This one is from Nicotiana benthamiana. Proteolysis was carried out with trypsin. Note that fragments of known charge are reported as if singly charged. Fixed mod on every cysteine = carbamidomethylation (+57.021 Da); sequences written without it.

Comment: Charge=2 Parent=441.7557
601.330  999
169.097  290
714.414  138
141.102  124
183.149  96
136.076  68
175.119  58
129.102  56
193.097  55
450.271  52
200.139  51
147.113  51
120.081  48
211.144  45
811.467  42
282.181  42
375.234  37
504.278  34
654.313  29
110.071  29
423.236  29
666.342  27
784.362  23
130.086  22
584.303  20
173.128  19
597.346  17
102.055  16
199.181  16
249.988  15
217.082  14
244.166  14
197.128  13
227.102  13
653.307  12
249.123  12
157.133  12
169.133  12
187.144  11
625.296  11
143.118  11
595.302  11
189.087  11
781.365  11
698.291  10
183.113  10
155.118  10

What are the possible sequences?
1. APIPEVTR - confident, 99%

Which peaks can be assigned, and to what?
175.12,y1
375.23,y3
504.28,y4
601.33,y5
714.41,y6
811.47,y7
169.10,b2
282.18,b3
584.30,y5-NH3
141.10,a2
183.15,internal PI-CO
211.14,internal PI
227.10,internal PE
102.06,Imm-E

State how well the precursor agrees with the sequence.
Calculation gives m/z 441.7558, hence an error of -0.2 ppm.

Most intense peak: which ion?
m/z 601.330: y5, the last 5 residues (PEVTR), charge 1+.